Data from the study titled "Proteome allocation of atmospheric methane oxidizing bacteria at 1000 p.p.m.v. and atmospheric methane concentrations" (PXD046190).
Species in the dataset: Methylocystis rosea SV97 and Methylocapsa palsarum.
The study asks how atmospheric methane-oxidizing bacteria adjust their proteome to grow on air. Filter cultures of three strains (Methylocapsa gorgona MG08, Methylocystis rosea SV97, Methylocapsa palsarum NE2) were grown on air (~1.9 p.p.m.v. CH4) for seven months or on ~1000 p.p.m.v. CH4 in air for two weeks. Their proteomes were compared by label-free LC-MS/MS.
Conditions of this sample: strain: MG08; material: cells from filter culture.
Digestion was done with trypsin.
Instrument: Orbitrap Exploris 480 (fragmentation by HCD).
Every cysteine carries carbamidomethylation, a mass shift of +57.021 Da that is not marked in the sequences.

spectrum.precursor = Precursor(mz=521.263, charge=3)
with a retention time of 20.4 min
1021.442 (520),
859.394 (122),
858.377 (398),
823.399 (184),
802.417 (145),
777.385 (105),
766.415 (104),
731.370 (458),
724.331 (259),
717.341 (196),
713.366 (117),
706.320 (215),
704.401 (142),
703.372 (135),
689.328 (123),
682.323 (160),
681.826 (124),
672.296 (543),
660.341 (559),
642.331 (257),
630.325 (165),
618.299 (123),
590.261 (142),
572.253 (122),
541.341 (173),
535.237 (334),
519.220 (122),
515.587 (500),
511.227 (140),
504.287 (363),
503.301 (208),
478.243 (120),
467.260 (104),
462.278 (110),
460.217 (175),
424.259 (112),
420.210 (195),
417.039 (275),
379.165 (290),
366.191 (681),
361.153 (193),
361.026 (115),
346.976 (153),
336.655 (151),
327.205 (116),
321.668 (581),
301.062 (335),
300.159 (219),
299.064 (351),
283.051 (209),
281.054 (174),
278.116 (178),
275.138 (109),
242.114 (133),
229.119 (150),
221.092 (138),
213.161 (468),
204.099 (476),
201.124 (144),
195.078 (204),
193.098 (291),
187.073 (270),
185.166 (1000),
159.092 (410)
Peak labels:
- y4+, 420.21
- y5+ +N(+0.98), 535.24
- y6+ +H, 672.30
- y6++, 336.66
- y7+ +W, 858.38
- y8+ +Y, 1021.44
- y8++, 511.23
- y11++ +DLI, 681.83
- y12++ +A, 717.34
- b5+, 541.34
- b6+ +Y, 704.40
- p-NH3+++, 515.59
- internal ADL, 300.16
- immonium W, 159.09
- y11++ M+1, 682.32
Matches: {"KADLIYWHN(+0.98)GSEK": "99%"}
Mods: deamidation on N9 | Calculated monoisotopic mass: 1560.7573 Da | Intensity explained: 26% | Backbone bonds with an ion: 7 of 12 | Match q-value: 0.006 | Source protein: Probable periplasmic serine endoprotease DegP-like (SAMN05444581_10838, A0A1I3ZMM6) | Protein positions: 378-390 | Organism: Methylocapsa palsarum | Precursor neutral mass: 1560.767 Da | Order not fixed by the main ion series: D3-I5, G10-K13